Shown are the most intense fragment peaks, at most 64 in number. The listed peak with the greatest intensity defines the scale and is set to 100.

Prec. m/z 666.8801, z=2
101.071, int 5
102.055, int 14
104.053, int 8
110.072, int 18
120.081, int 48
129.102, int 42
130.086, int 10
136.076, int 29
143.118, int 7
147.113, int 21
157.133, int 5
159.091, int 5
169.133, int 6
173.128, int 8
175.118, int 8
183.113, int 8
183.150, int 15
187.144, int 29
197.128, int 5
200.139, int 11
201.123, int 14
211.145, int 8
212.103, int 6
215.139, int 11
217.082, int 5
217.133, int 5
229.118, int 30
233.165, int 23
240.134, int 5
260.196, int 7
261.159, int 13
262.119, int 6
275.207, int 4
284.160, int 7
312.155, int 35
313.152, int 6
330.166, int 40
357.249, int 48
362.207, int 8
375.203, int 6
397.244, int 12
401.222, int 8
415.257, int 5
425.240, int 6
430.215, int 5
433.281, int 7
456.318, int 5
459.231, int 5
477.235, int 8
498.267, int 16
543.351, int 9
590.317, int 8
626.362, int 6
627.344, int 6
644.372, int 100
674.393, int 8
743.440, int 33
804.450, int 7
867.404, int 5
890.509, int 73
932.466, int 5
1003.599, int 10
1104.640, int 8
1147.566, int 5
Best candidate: LDTIFVPNTGKK - 99%
Modifications: none
Calculated mass: 1331.7449 Da
Precursor error: +0.6 ppm
Bond coverage: 8 of 11
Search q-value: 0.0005
From protein: Non-selective voltage-gated ion channel VDAC3 (Vdac3, Q60931)
Location: 99-110
Taxon: Mus musculus
Neutral mass: 1331.746 Da
Peptide ends: one end was not made by the enzyme
Order not fixed by the main ion series: L1-D2, P7-N8, T9-G10
Interpreted peaks: 147.113 is y1, 275.207 is y2, 433.281 is y4, 644.372 is y6, 743.440 is y7, 890.509 is y8, 1003.599 is y9, 1104.640 is y10, 229.118 is b2, 330.166 is b3, 590.317 is b5, 129.102 is y1-H2O, 130.086 is y1-NH3, 626.362 is y6-H2O, 627.344 is y6-NH3, 312.155 is b3-H2O, 425.240 is b4-H2O, 201.123 is a2, 169.133 is int. VP-CO, 187.144 is int. TI-CO, 197.128 is int. VP, 212.103 is int. PN, 215.139 is int. TI, 217.082 is int. DT, 233.165 is int. IF-CO, 261.159 is int. IF, 313.152 is int. PNT, 362.207 is int. TIF, 477.235 is int. DTIF, 498.267 is int. PNTGK, 120.081 is imm. F

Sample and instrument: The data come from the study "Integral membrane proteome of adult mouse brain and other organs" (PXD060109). This one is from Mus musculus. The sample: genotype: wild type; material: heart; extract: integral membrane fraction (carbonate-extracted); time: adult. The peptides result from digestion with trypsin.